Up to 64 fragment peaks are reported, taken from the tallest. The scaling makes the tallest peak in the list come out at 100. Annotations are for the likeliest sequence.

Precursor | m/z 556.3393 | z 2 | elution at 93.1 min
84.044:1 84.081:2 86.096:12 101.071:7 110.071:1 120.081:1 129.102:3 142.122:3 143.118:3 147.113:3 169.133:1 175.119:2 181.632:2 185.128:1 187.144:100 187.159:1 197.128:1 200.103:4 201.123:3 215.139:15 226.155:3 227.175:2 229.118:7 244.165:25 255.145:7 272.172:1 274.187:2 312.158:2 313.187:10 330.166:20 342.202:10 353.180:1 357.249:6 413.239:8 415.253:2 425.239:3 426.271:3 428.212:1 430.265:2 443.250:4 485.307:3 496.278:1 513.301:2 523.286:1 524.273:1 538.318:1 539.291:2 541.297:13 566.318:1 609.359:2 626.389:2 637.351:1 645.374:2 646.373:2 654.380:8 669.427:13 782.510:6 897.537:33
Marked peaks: y1+ +K (147.113) | y2+ +P (244.165) | y3+ +I (357.249) | y4+ +Q (485.307) | y6+ +LA (669.427) | y7+ +L (782.510) | y8+ +D (897.537) | b2+ +TI (215.139) | b3+ +D (330.166) | b4+ +L (443.250) | y1-H2O+ (129.102) | y2-H2O+ (226.155) | b2-H2O+ (197.128) | b3-H2O+ (312.158) | b4-H2O+ (425.239) | b5-H2O+ (538.318) | b6-H2O+ (609.359) | a2+ (187.144) | a4+ (415.253) | int(LA) (185.128) | int(AQ) (200.103) | int(ID-CO) (201.123) | int(LL) (227.175) | int(ID) (229.118) | int(LAQ) (313.187) | int(IDL) (342.202) | int(DLLA) (413.239) | int(LLAQ) (426.271) | imm. Q-NH3 (84.044) | imm. K-NH3 (84.081) | imm. L/I (86.096) | imm. Q (101.071)
ID: TIDLLAQIPK (secure)
Chemical formula: C51H90N12O15; Monoisotopic mass: 1110.6649 Da; Precursor mass error: -0.7 ppm; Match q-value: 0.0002

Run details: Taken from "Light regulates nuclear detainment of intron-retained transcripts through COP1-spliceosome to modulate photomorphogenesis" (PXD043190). Source organism: Arabidopsis thaliana. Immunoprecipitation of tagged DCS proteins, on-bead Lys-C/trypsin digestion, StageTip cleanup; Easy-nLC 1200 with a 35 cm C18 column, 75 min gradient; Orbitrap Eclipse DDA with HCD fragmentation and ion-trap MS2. Proteins were proteolysed with trypsin. The fragmentation method was HCD.